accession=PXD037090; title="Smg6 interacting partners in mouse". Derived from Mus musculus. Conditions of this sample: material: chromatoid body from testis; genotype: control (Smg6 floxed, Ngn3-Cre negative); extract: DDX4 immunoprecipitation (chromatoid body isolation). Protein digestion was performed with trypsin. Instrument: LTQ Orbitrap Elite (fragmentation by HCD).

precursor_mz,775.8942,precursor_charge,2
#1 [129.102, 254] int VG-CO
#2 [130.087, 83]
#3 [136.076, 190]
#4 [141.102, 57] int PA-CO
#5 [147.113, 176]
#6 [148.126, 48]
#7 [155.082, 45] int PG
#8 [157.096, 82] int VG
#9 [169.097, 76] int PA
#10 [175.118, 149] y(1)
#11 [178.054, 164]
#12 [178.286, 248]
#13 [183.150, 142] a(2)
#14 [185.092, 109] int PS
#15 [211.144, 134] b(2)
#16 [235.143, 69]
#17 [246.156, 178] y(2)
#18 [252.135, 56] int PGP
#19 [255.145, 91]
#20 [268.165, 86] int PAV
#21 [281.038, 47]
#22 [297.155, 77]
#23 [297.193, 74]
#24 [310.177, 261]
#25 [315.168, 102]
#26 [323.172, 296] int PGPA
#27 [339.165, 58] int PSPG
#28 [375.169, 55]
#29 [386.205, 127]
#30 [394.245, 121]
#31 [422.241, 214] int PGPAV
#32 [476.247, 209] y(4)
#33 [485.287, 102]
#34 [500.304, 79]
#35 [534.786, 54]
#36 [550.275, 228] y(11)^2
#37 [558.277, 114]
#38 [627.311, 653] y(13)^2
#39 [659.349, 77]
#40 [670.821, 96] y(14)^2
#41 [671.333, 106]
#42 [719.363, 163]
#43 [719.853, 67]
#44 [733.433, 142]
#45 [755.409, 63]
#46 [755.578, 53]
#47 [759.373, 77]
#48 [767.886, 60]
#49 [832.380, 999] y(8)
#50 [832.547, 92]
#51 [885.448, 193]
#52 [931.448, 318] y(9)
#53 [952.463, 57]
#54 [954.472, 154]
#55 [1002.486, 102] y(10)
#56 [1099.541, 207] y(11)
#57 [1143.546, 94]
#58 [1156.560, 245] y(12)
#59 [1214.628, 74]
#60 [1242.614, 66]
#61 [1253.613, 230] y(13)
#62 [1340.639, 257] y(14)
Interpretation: IPSPGPAVGPSDTEAR
Confidence: almost certain, 99%
PTMs: none
Formula: C66H107N19O24
Error: +0.1 ppm
Protein match: Zinc finger protein 541 (Znf541, Q0GGX2)
Organism: Mus musculus
Observed mass: 1549.774 Da
Order not shown by the fragments: I1-P2, G9-D12, T13-E14